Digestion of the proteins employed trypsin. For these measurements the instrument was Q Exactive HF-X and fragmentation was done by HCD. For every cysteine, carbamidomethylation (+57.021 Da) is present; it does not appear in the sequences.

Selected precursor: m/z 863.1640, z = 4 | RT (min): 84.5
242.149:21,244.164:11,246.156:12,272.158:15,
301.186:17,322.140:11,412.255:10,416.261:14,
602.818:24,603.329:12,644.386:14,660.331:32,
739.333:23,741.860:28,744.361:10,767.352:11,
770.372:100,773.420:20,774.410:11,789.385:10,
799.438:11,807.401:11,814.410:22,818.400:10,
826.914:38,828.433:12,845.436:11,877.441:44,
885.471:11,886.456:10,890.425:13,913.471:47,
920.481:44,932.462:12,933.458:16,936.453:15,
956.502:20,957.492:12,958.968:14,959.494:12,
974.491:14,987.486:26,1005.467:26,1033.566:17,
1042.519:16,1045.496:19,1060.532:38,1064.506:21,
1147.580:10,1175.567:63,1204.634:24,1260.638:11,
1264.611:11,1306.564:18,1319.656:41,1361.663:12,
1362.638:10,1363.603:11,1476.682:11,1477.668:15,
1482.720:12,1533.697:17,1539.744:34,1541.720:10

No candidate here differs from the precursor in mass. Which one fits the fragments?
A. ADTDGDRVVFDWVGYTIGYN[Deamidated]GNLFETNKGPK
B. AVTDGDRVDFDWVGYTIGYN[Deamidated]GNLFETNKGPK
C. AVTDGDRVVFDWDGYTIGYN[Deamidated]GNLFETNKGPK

C fits best.

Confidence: 99%
Fragment assignments:
244.16,y(2)
272.16,b(3)
301.19,y(3)
322.14,internal GYT
412.26,y(4)-NH3
602.82,y(11)++
660.33,y(12)++
741.86,y(13)++
767.35,b(14)++
770.37,y(14)++
773.42,y(7)
814.41,b(8)
818.40,y(15)-NH3++
826.91,y(15)++
877.44,y(16)++
913.47,b(9)
920.48,y(8)
958.97,y(17)++
987.49,y(18)++
1033.57,y(9)
1042.52,b(10)-H2O
1060.53,b(10)
1147.58,a(11)
1175.57,b(11)
1204.63,y(11)
1319.66,y(12)
1361.66,b(12)
1476.68,b(13)
1482.72,y(13)
1533.70,b(14)
1539.74,y(14)